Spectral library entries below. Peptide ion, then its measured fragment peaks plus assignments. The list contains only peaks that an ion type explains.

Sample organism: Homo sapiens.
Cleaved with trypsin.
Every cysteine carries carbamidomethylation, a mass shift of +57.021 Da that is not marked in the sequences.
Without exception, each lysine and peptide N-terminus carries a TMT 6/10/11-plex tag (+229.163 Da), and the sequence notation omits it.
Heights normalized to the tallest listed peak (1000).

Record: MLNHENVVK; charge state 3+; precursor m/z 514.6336
110.072: 1000 <Imm-H>
588.337: 718 <b3>
475.344: 344 <y2>
376.276: 310 <y1>
230.170: 220 <cleaved tag>
474.294: 164 <b2>
725.396: 157 <b4>
688.457: 146 <y4>
361.210: 112 <b1>
697.401: 108 <a4>
574.412: 93 <y3>
560.343: 91 <a3>
427.723: 79 <b5^2>
968.482: 73 <b6>
102.055: 52 <Imm-E>
354.689: 51 <b4-NH3^2>
817.496: 45 <y5>
333.216: 44 <a1>
186.124: 31 <int(NV-CO)>
951.460: 30 <b6-NH3>
708.370: 30 <b4-NH3>
671.431: 29 <y4-NH3>
419.210: 27 <b5-NH3^2>
226.082: 23 <int(EN-H2O)>
244.093: 23 <int(EN)>
214.119: 22 <int(NV)>
446.301: 21 <a2>
799.487: 19 <y5-H2O>
267.109: 16 <int(HE)>
354.197: 14 <b4-H2O^2>
854.440: 14 <b5>
252.109: 13 <int(NH)>
249.098: 12 <int(HE-H2O)>
457.332: 12 <y2-H2O>
800.470: 11 <y5-NH3>
239.114: 11 <int(HE-CO)>
556.403: 10 <y3-H2O>
Estimated confidence: secure, 99%

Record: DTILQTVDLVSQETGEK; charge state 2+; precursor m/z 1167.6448
446.244: 1000 <b2>
559.330: 904 <b3>
230.170: 856 <cleaved tag>
672.414: 655 <b4>
800.471: 652 <b5>
376.275: 553 <y1>
345.196: 547 <b1>
1007.519: 523 <y7>
663.387: 433 <y4>
1115.615: 416 <b8>
562.341: 405 <y3>
531.333: 350 <a3>
418.251: 278 <a2>
901.527: 277 <b6>
644.419: 215 <a4>
1106.582: 203 <y8>
792.432: 188 <y5>
883.509: 99 <b6-H2O>
1219.667: 99 <y9>
1228.694: 81 <b9>
487.307: 67 <y2-H2O>
1334.698: 67 <y10>
541.328: 62 <b3-H2O>
505.324: 61 <y2>
903.459: 57 <y6-NH3>
989.507: 57 <y7-H2O>
428.238: 50 <b2-H2O>
Estimated confidence: secure, 99%

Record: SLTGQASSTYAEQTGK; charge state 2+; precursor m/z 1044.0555
230.171: 1000 <cleaved tag>
317.203: 535 <b1>
433.299: 288 <y2>
534.346: 273 <y3>
716.413: 272 <b5>
787.449: 236 <b6>
376.275: 206 <y1>
430.286: 195 <b2>
662.409: 185 <y4>
862.476: 180 <y6>
1025.529: 172 <y7>
402.289: 146 <a2>
Estimated confidence: secure, 99%

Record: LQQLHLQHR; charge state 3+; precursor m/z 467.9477
110.072: 1000 <Imm-H>
599.372: 466 <b3>
471.313: 394 <b2>
175.119: 346 <y1>
553.321: 321 <y4>
343.255: 224 <b1>
712.456: 215 <b4>
690.380: 203 <y5>
230.170: 170 <cleaved tag>
440.237: 144 <y3>
571.376: 131 <a3>
101.071: 121 <Imm-Q>
295.152: 91 <y2-NH3>
315.259: 81 <a1>
684.463: 72 <a4>
251.150: 69 <int(LH)>
312.177: 60 <y2>
223.156: 54 <int(LH-CO)>
379.211: 46 <int(QLH)>
112.087: 42 <Imm-R-NH3>
536.295: 40 <y4-NH3>
443.318: 40 <a2>
158.092: 38 <y1-NH3>
803.469: 36 <y6>
673.358: 35 <y5-NH3>
423.209: 27 <y3-NH3>
425.260: 25 <b5^2>
345.693: 14 <y5^2>
422.227: 12 <y3-H2O>
516.269: 11 <int(HLQH)>
695.429: 10 <b4-NH3>
931.531: 10 <y7>
Estimated confidence: secure, 99%